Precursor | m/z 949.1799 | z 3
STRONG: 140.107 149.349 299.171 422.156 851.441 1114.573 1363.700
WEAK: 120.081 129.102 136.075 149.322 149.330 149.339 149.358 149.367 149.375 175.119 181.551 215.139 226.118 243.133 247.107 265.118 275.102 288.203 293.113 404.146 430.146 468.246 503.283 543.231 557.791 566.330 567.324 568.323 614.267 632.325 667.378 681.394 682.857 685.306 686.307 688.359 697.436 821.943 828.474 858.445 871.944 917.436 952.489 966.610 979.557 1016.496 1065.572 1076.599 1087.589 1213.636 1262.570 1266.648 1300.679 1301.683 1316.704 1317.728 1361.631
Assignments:
503.283: y5
632.325: y6
1114.573: y11
557.791: y11²⁺
1213.636: y12
1300.679: y13
299.171: b3
566.330: b6
667.378: b7
979.557: b10
129.102: y1-H2O
468.246: internal PQLE
1301.683: y13 M+1
Sequences that fit:
* GGK(prop)PGLTIQAPQLEVSVPSANIEGLEGK 40%
Observed mass: 2844.518 Da

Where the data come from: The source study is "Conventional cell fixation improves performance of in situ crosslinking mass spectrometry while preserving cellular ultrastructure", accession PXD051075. The study covers Escherichia coli and Homo sapiens. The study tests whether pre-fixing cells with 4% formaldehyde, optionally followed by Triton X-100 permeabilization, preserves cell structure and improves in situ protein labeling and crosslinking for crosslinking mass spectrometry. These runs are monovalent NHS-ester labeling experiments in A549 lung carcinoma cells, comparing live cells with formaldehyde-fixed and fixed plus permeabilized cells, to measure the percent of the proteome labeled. Sample conditions: strain: A549; material: cells; treatment: 4% formaldehyde fixation; dose: 1 mM labeling reagent; time: 30 min labeling; medium: Ham's F-12K with 10% FBS. Peptides were generated by digestion with trypsin. Setup: Orbitrap Eclipse, HCD.